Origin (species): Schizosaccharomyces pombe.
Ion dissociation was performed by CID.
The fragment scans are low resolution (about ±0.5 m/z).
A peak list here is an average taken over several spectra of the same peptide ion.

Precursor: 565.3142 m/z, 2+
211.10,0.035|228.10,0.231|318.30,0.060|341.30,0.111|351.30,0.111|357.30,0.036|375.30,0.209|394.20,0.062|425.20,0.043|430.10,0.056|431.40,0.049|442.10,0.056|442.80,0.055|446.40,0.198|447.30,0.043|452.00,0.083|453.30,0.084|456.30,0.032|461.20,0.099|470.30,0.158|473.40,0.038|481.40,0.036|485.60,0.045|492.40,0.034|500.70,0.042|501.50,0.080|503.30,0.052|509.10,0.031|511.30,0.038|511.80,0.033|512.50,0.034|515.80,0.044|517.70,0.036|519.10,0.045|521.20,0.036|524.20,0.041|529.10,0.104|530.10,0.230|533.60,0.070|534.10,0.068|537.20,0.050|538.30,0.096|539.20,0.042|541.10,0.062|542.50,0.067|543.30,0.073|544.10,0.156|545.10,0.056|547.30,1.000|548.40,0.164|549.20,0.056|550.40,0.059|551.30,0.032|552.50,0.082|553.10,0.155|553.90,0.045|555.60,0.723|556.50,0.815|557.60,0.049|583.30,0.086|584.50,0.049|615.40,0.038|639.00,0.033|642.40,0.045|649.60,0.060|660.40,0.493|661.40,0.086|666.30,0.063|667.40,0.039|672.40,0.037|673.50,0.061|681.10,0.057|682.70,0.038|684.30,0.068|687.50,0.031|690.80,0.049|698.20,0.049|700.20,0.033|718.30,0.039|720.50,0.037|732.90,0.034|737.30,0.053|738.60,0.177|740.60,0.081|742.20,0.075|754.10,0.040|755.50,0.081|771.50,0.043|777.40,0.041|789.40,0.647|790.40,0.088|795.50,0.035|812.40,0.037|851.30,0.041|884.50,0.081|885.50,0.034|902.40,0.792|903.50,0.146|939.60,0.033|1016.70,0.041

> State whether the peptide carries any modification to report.
No.

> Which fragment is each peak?
318.30 y4, 375.30 y5, 446.40 y6, 547.30 y7, 660.40 y8, 789.40 y9, 902.40 y10, 452.00 y10++, 228.10 b2, 341.30 b3, 470.30 b4, 583.30 b5, 684.30 b6, 755.50 b7, 812.40 b8, 642.40 y8-H2O, 771.50 y9-H2O, 884.50 y10-H2O, 211.10 b2-NH3, 453.30 b4-NH3, 795.50 b8-NH3, 556.50 precursor-H2O++, 447.30 y6 iso1, 548.40 y7 iso1, 661.40 y8 iso1, 790.40 y9 iso1, 903.50 y10 iso1

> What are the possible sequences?
INIELTAGGGGK 0.99